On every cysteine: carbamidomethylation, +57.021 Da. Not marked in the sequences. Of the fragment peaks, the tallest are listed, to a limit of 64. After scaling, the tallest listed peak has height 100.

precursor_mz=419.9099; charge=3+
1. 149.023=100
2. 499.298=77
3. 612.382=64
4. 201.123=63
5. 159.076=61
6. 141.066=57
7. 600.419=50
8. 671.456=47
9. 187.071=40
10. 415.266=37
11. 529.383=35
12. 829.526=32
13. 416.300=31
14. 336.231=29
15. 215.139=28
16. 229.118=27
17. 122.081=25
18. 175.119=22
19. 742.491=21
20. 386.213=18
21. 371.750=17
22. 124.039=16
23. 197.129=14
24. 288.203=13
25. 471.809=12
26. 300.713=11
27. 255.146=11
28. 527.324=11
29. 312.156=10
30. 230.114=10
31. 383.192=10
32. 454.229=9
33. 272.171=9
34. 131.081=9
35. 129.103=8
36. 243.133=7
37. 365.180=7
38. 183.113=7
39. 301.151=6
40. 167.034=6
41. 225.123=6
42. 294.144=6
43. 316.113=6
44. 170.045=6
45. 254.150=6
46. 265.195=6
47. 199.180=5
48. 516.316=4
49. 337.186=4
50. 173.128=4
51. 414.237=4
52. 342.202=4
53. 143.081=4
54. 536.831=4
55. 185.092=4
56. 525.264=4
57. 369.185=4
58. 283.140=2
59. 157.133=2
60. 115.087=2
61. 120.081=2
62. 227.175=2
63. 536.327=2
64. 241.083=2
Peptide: GEELSAAAIKRI (0.99)
Precursor error: -0.8 ppm
Intensity explained: 41%
Protein: Low density lipoprotein receptor adapter protein 1 (LDLRAP1, Q5SW96)
Position in protein: 63-74
Taxon: Homo sapiens
Measured neutral mass: 1256.708 Da
Residues whose order the peaks leave open: G1-E2, R11-I12
Fragment annotation: {"a2": 159.076, "b2": 187.071, "int. SAA": 230.114, "y4^2": 265.195, "y2": 288.203, "y5^2": 300.713, "int. SAAA": 301.151, "b3": 316.113, "y6^2": 336.231, "y7^2": 371.750, "prec-NH3^3": 414.237, "y8^2": 415.266, "y3": 416.300, "y9^2": 471.809, "y10-H2O^2": 527.324, "y4": 529.383, "y10^2": 536.327, "y5": 600.419, "y6": 671.456, "y7": 742.491, "y8": 829.526}

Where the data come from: This one is from Homo sapiens. Ions fragmented via HCD.